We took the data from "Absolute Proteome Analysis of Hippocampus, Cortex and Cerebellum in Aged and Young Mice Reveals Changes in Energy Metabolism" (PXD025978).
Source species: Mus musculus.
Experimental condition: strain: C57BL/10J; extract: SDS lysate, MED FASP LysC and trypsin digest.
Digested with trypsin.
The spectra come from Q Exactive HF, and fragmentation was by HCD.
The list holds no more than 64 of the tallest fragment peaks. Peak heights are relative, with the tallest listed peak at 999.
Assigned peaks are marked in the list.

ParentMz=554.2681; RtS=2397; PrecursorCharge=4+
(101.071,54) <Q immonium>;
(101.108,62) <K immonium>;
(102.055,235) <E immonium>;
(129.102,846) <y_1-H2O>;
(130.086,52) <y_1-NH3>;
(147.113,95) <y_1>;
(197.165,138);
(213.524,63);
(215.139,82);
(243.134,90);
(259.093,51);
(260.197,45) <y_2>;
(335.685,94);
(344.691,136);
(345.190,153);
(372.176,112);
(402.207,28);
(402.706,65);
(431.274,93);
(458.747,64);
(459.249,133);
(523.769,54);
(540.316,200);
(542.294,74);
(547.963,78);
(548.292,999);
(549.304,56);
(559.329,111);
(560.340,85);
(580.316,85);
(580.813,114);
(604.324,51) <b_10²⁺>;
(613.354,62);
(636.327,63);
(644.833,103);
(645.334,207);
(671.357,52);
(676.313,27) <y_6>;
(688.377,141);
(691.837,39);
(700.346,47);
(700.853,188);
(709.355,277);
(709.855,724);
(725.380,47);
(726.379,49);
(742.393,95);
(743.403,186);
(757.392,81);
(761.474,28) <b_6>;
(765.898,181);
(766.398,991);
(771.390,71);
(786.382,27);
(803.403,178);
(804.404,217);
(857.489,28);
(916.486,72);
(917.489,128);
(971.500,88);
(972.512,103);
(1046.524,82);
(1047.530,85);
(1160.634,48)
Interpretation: ILRQLHQSCQTDDGEDDLK
Estimated confidence: 0.90
Mods: none
Backbone bonds with an ion: 5 of 18
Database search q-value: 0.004
Source protein: COP9 signalosome complex subunit 2 (Cops2, P61202)
Species: Mus musculus
Another precursor seems to contribute: KLEELELDEQQRK (3+, m/z 553.30): 431.274: y_3 | 559.329: y_4 | 613.354: b_5 | 688.377: y_5 | 803.403: y_6 | 916.486: y_7